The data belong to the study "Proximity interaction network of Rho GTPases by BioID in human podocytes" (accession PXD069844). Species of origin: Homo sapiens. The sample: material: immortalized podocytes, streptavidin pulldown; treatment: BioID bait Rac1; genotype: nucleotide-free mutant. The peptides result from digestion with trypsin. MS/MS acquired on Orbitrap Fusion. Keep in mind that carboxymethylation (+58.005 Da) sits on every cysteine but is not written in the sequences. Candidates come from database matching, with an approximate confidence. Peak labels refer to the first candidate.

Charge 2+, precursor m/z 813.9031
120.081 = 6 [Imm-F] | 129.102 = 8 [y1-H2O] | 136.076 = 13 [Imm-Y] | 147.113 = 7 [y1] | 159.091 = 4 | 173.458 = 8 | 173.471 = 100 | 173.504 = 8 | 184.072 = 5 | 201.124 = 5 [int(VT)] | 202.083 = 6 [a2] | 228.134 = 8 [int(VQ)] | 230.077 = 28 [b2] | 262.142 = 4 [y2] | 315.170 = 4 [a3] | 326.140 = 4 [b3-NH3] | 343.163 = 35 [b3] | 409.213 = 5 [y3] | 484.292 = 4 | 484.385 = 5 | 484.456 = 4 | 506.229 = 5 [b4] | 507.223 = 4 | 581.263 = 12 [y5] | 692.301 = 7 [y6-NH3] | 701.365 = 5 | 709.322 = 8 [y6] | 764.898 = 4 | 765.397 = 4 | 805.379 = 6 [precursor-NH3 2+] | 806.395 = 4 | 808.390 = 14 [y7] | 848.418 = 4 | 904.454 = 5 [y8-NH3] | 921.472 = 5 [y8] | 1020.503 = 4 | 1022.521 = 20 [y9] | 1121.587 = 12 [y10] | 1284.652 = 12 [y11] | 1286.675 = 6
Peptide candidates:
1) NDIYVTLVQGDFDK | 99%
Mods: none | Molecular formula: C73H111N17O25 | Mass error: -1.3 ppm | Intensity explained: 58% | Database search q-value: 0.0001 | From protein: Dedicator of cytokinesis protein 1 (DOCK1, Q14185) | Protein positions: 426-439 | Protein's organism: Homo sapiens | Neutral mass: 1625.792 Da